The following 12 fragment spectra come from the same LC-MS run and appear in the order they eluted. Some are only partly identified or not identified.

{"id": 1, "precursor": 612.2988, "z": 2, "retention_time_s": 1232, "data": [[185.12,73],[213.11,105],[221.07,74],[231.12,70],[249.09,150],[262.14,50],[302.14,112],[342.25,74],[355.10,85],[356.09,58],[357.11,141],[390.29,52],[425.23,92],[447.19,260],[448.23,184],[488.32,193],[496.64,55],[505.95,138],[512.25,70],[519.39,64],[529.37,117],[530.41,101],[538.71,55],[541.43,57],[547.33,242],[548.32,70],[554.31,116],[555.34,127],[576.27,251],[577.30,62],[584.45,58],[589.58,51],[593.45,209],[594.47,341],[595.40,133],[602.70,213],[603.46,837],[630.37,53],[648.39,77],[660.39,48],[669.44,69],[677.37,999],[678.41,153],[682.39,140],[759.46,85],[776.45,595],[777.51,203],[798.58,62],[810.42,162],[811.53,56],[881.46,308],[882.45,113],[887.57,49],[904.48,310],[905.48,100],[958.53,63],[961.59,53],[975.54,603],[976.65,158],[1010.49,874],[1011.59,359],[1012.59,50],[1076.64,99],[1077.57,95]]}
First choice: LVEAQQEYDK as its M+1 isotope (strong)
Elemental formula: C53H83N13O20
Measured neutral mass: 1222.583 Da (M+1 peak)
Assigned peaks: 1010.49 -> y8; 1011.59 -> y8 13C; 881.46 -> y7; 602.70 -> precursor-H2O++; 810.42 -> y6; 682.39 -> y5; 505.95 -> y8++; 555.34 -> y9++; 554.31 -> y4; 882.45 -> y7 13C; 213.11 -> b2; 1076.64 -> b9; 425.23 -> y3; 342.25 -> b3; 185.12 -> a2; 669.44 -> b6; 798.58 -> b7; 541.43 -> b5; 811.53 -> y6 13C; 961.59 -> b8; 262.14 -> y2

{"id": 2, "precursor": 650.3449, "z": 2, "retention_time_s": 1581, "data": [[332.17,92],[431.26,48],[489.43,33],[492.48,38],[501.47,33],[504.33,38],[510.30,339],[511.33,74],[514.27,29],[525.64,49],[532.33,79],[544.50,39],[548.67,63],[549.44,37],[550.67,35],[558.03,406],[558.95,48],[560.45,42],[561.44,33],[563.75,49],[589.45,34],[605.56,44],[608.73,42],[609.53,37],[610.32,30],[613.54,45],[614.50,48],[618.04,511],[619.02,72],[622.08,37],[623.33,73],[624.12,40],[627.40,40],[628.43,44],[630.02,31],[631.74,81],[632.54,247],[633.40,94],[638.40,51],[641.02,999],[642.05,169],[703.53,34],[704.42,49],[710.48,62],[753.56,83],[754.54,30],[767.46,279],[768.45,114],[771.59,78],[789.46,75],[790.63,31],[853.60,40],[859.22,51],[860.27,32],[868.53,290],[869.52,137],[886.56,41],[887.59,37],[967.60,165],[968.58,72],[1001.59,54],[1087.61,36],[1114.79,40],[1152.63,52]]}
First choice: AIM(ox)VTGSLPEHK as its M+1 isotope (very strong)
Elemental formula: C56H95N15O18S
Measured neutral mass: 1298.675 Da (M+1 peak)
Assigned peaks: 641.02 -> precursor-H2O++; 558.03 -> y10++; 510.30 -> y4; 868.53 -> y8; 767.46 -> y7; 967.60 -> y9; 869.52 -> y8 13C; 768.45 -> y7 13C; 332.17 -> b3; 532.33 -> b5; 789.46 -> b8; 511.33 -> y4 13C; 623.33 -> y5; 968.58 -> y9 13C; 710.48 -> y6; 1152.63 -> b11; 431.26 -> b4; 886.56 -> b9; 504.33 -> a5; 589.45 -> b6; 790.63 -> b8 13C; 514.27 -> b5-H2O

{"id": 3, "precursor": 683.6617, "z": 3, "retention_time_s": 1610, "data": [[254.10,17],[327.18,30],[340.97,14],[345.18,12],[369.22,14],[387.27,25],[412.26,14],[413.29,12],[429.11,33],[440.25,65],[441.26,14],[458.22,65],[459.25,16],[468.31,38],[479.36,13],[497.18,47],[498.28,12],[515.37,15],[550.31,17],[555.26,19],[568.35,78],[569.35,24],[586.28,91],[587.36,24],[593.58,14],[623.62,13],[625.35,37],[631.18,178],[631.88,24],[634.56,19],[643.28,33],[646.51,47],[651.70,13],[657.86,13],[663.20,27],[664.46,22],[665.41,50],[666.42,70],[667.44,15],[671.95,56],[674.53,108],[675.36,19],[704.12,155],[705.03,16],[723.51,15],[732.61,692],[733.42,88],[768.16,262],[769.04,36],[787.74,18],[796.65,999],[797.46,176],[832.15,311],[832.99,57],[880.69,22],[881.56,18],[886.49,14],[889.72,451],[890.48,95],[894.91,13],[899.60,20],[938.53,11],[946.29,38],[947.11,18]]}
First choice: GTIDAGAGN(deam)GSSVAVSADKENK (strong)
Elemental formula: C82H137N25O36
Measured neutral mass: 2047.963 Da
Assigned peaks: 796.65 -> y17++; 732.61 -> y15++; 889.72 -> y19++; 832.15 -> y18++; 768.16 -> y16++; 631.18 -> y20+++; 704.12 -> y14++ or y6; 586.28 -> b7; 568.35 -> b7-H2O; 440.25 -> b5-H2O; 458.22 -> b5; 497.18 -> b6-H2O; 646.51 -> y13++; 946.29 -> y20++; 643.28 -> b8; 387.27 -> b4; 587.36 -> b7 13C; 569.35 -> b7-H2O 13C; 459.25 -> b5 13C; 441.26 -> b5-H2O 13C; 498.28 -> b6-H2O 13C

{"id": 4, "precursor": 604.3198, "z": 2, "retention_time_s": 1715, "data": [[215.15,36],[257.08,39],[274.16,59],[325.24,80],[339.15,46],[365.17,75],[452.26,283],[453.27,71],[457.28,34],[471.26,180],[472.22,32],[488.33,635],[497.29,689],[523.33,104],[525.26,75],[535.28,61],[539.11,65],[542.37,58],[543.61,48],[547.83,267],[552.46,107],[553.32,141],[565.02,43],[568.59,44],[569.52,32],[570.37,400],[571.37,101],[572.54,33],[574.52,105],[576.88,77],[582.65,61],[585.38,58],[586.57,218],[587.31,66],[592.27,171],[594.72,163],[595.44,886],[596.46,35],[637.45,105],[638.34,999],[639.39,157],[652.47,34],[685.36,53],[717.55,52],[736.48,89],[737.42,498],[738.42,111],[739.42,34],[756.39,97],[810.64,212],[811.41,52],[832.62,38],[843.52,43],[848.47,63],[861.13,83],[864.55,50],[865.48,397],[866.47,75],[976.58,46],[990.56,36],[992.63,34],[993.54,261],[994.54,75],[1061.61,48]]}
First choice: LTQQVN(deam)ASFAK (very strong)
Elemental formula: C53H86N14O18
Measured neutral mass: 1206.625 Da
Assigned peaks: 638.34 -> y6; 595.44 -> precursor-H2O++; 497.29 -> y9++; 488.33 -> y9-H2O++; 737.42 -> y7; 570.37 -> b5; 865.48 -> y8; 452.26 -> y4; 547.83 -> y10++; 993.54 -> y9; 471.26 -> b4; 639.39 -> y6 13C; 553.32 -> b5-NH3; 523.33 -> y5; 571.37 -> b5 13C; 756.39 -> b7; 325.24 -> b3-H2O; 365.17 -> y3; 994.54 -> y9 13C; 866.47 -> y8 13C; 848.47 -> y8-NH3; 542.37 -> a5; 685.36 -> b6; 1061.61 -> b10; 976.58 -> y9-NH3; 843.52 -> b8; 990.56 -> b9; 215.15 -> b2; 472.22 -> b4 13C

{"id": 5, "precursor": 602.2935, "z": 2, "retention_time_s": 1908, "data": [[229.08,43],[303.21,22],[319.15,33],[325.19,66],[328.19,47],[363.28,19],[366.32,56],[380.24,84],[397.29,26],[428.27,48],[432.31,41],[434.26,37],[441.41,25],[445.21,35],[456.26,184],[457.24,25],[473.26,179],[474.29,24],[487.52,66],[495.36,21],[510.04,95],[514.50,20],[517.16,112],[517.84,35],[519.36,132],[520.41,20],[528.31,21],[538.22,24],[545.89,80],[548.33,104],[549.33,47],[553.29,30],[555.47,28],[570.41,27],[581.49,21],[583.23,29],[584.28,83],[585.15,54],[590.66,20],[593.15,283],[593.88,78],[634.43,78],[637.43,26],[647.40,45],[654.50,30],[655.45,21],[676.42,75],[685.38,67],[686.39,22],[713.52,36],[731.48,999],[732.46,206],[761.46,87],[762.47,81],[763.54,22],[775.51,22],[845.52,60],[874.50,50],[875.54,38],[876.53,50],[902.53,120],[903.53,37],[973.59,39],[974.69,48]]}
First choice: LGMGNPN(deam)SLSGR (very strong)
Elemental formula: C48H82N16O18S
Measured neutral mass: 1202.572 Da
Assigned peaks: 731.48 -> y7; 593.15 -> precursor-H2O++; 732.46 -> y7 13C; 456.26 -> b5-NH3; 473.26 -> b5; 519.36 -> y5; 902.53 -> y9; 545.89 -> y11++; 634.43 -> y6; 685.38 -> b7; 845.52 -> y8; 366.32 -> y7++; 432.31 -> y4; 903.53 -> y9 13C; 713.52 -> y7-H2O; 445.21 -> a5; 553.29 -> b6-NH3; 570.41 -> b6; 457.24 -> b5-NH3 13C; 474.29 -> b5 13C; 686.39 -> b7 13C; 520.41 -> y5 13C

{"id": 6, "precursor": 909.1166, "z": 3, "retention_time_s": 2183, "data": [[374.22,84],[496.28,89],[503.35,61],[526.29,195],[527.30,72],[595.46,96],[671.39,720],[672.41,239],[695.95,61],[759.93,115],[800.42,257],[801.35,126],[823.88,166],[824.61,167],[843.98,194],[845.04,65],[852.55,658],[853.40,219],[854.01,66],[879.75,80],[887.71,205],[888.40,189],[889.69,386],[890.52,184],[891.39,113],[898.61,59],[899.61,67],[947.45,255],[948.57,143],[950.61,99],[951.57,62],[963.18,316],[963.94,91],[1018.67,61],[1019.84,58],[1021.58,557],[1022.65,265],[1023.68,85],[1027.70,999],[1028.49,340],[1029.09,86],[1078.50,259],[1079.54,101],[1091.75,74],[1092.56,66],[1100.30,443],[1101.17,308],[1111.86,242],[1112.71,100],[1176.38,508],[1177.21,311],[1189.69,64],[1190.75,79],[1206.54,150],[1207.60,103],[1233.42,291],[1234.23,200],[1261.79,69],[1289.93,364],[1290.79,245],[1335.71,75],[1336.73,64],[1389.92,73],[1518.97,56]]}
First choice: KVAQVPQQAAPAAEEQMM(ox)EPAENLK as its M+1 isotope (very strong)
Elemental formula: C115H190N32O40S2
Measured neutral mass: 2724.328 Da (M+1 peak)
Assigned peaks: 1027.70 -> b19++; 671.39 -> y6; 852.55 -> y15++; 1021.58 -> b10; 1176.38 -> b22++; 1100.30 -> y20++; 889.69 -> b17++; 1289.93 -> b24++; 963.18 -> b18++; 1233.42 -> b23++; 1022.65 -> b10 13C; 1078.50 -> y9; 800.42 -> y7; 947.45 -> y8; 1111.86 -> b21++; 672.41 -> y6 13C; 887.71 -> y16++; 526.29 -> b5; 823.88 -> b16++; 1206.54 -> y10; 948.57 -> y8 13C; 801.35 -> y7 13C; 1207.60 -> y10 13C; 1079.54 -> y9 13C; 950.61 -> b9; 595.46 -> b12++; 374.22 -> y3; 1335.71 -> y11; 1389.92 -> b14; 527.30 -> b5 13C; 1336.73 -> y11 13C; 1189.69 -> b12; 951.57 -> b9 13C; 503.35 -> y4; 1018.67 -> b19-H2O++; 1518.97 -> b15

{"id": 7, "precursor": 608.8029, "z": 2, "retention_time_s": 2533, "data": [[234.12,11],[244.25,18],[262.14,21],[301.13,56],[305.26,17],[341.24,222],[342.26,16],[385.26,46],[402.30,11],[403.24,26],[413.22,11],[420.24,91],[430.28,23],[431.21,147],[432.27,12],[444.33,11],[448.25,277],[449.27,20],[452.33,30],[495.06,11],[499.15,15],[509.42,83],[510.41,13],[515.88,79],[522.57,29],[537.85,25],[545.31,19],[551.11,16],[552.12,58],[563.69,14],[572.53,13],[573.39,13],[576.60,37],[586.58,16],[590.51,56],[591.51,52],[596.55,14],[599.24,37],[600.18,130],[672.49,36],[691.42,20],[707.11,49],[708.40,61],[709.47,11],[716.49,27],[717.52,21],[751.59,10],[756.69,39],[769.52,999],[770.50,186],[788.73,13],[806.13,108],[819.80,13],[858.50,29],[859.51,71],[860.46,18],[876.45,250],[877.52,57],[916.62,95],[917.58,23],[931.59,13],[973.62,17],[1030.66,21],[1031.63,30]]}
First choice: N(deam)ANFPYPAPPK (moderate) or NAN(deam)FPYPAPPK (very weak)
Same sequence; the site is what is uncertain.
Measured neutral mass: 1215.591 Da
Assigned peaks for the leading candidate: 769.52 -> y7; 448.25 -> b4; 876.45 -> b8; 341.24 -> y3; 770.50 -> y7 13C; 431.21 -> b4-NH3; 600.18 -> precursor-H2O++; 916.62 -> y8; 420.24 -> a4; 509.42 -> y5; 515.88 -> y9++; 859.51 -> b8-NH3; 708.40 -> b6; 877.52 -> b8 13C; 301.13 -> b3; 385.26 -> y7++; 672.49 -> y6; 858.50 -> b8-H2O; 917.58 -> y8 13C; 430.28 -> b4-H2O; 1030.66 -> y9; 449.27 -> b4 13C; 691.42 -> b6-NH3; 860.46 -> b8-NH3 13C; 510.41 -> y5 13C; 432.27 -> b4-NH3 13C; 709.47 -> b6 13C

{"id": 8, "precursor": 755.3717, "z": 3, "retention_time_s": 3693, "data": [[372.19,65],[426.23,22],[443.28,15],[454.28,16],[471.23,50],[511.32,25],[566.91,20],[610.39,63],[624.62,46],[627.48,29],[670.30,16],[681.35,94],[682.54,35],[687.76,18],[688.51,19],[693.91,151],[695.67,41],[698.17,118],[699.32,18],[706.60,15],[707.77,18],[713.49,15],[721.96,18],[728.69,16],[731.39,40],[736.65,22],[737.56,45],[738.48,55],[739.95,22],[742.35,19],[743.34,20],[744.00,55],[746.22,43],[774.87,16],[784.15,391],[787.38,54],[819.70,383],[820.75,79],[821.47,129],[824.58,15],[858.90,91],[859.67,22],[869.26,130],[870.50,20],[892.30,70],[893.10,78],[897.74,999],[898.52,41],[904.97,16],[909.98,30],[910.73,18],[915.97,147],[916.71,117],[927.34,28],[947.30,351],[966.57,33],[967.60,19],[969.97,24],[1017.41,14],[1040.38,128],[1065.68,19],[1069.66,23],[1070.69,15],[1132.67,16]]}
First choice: ANWVGVAGDFN(deam)SWKPDSLTAK (very strong)
Elemental formula: C103H150N26O32
Measured neutral mass: 2263.093 Da
Assigned peaks: 897.74 -> y17++; 784.15 -> y14++; 819.70 -> y15++; 947.30 -> y18++; 693.91 -> y19+++; 869.26 -> y16++; 1040.38 -> y19++; 698.17 -> y12++ or b7; 916.71 -> b17++; 681.35 -> b7-NH3; 372.19 -> b3; 471.23 -> b4; 731.39 -> y7; 682.54 -> b7-NH3 13C; 627.48 -> b6; 511.32 -> b5-NH3

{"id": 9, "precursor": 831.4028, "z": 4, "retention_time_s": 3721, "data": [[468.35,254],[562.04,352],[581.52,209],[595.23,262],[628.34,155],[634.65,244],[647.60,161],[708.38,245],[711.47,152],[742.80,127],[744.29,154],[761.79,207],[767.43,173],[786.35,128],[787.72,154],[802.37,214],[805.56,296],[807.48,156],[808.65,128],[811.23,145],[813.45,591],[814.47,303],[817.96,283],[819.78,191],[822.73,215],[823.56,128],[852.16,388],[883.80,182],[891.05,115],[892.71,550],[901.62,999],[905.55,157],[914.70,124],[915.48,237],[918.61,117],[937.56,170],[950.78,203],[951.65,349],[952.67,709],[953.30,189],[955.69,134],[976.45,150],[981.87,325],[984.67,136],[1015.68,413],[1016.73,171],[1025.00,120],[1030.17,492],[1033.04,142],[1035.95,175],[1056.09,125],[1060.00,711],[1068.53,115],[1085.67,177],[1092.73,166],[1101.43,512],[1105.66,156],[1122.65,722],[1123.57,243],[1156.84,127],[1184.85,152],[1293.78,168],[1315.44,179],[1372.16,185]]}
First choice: QVQELAEKN(deam)GVDFDGAVVEGNPSDEIISYAK (moderate) or Q(deam)VQELAEKNGVDFDGAVVEGNPSDEIISYAK (very weak)
Same sequence; the site is what is uncertain.
Measured neutral mass: 3321.582 Da
Assigned peaks for the leading candidate: 901.62 -> b17++; 1122.65 -> y10; 892.71 -> b17-H2O++; 1101.43 -> b21++; 1015.68 -> b19++; 852.16 -> b16++; 562.04 -> y10++; 805.56 -> y7-H2O; 468.35 -> y4; 1123.57 -> y10 13C; 581.52 -> y5; 1315.44 -> b25++; 1293.78 -> y12; 647.60 -> y12++; 1105.66 -> y10-NH3; 811.23 -> y15++

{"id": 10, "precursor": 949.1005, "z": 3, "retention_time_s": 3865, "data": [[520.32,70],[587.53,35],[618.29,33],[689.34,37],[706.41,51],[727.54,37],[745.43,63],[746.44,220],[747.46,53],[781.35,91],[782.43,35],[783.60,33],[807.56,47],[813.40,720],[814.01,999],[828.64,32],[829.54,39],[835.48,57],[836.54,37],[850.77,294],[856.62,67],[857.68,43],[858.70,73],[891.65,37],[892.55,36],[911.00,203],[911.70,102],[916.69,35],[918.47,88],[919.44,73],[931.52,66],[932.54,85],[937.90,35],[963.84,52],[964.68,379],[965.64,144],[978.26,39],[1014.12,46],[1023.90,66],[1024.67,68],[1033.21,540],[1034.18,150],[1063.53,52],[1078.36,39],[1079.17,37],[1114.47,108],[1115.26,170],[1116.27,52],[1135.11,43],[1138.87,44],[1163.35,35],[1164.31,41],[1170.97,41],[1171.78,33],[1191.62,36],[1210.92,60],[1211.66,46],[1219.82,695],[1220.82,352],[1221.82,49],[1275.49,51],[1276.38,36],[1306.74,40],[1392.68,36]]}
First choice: DYEPLYHPDYVFDQVEQ(deam)ADKTGSK (weak) or DYEPLYHPDYVFDQ(deam)VEQADKTGSK (very weak)
Same sequence; the site is what is uncertain.
Measured neutral mass: 2844.280 Da
Assigned peaks for the leading candidate: 813.40 -> y21+++; 1219.82 -> y21++; 1033.21 -> y18++; 964.68 -> y17++ or y9; 850.77 -> y22-H2O+++ or y22-NH3+++; 911.00 -> y23+++; 1114.47 -> y19++; 781.35 -> b6; 918.47 -> b7; 932.54 -> b15-H2O++; 520.32 -> y5; 835.48 -> y8; 1063.53 -> y10; 706.41 -> y7; 836.54 -> y8 13C; 727.54 -> y13++; 1392.68 -> b11; 1191.62 -> y11; 782.43 -> b6 13C; 618.29 -> b5

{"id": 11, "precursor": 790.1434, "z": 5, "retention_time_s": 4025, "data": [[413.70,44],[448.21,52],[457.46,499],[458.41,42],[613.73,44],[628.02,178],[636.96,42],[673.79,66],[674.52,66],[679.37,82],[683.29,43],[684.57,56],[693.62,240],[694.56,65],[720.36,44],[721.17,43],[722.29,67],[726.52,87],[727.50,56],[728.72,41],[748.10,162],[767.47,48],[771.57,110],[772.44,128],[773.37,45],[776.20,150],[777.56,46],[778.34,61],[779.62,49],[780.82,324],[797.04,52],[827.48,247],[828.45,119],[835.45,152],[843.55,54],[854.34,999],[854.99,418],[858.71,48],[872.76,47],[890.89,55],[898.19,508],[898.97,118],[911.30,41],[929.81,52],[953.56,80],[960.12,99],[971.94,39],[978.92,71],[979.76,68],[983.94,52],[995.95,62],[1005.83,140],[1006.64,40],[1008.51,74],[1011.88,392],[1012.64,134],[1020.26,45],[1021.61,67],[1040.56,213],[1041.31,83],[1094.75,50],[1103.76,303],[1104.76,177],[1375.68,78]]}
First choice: SPDNHYIPSGWMGDFGDLSMDDKYMGDPHSGSTSIK as its M+2 isotope (moderate) or SPDN(deam)HYIPSGWMGDFGDLSMDDKYMGDPHSGSTSIK as its M+1 isotope (very weak)
Deamidation and a 13C precursor both add about 1 Da.
Measured neutral mass: 3945.681 Da (M+2 peak)
Assigned peaks for the leading candidate: 854.34 -> y24+++; 898.19 -> y25+++; 457.46 -> y9++; 1011.88 -> b27+++; 827.48 -> b7; 693.62 -> b12++; 1040.56 -> a10 or y29+++; 628.02 -> b11++; 748.10 -> y21+++; 835.45 -> y23+++; 828.45 -> b7 13C; 960.12 -> y26+++; 679.37 -> y7; 448.21 -> y4

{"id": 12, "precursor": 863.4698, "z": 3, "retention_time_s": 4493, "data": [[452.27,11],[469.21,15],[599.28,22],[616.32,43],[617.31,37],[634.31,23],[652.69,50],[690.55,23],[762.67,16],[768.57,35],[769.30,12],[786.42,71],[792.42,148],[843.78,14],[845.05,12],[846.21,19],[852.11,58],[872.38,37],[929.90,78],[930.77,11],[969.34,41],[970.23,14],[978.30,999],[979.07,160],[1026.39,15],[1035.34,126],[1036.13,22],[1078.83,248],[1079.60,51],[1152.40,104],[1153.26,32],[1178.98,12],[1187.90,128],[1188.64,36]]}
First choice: TIAFSNPN(deam)GQVTITLSAVEDLIKR (moderate)
Measured neutral mass: 2587.388 Da
Assigned peaks: 978.30 -> y18++; 1078.83 -> y20++; 792.42 -> y22+++; 1187.90 -> y22++; 1035.34 -> y19++; 1152.40 -> y21++; 929.90 -> y17++; 872.38 -> y7; 768.57 -> y21+++; 634.31 -> b6; 690.55 -> y19+++

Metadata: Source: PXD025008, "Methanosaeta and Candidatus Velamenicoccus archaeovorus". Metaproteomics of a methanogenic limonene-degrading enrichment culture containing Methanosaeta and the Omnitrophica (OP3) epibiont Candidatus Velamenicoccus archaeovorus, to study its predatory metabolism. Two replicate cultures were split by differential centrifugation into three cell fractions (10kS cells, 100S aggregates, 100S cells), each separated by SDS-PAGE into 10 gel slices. Sample details: run type: fraction series; organism: Methanosaeta and Candidatus Velamenicoccus archaeovorus (enrichment culture); material: cells; medium: methanogenic medium with limonene as carbon source; fraction: gel slice 10. The protease used was trypsin. MS/MS on LTQ Orbitrap Velos, fragmentation by CID. MS2 resolution: low (0.5 m/z tolerance).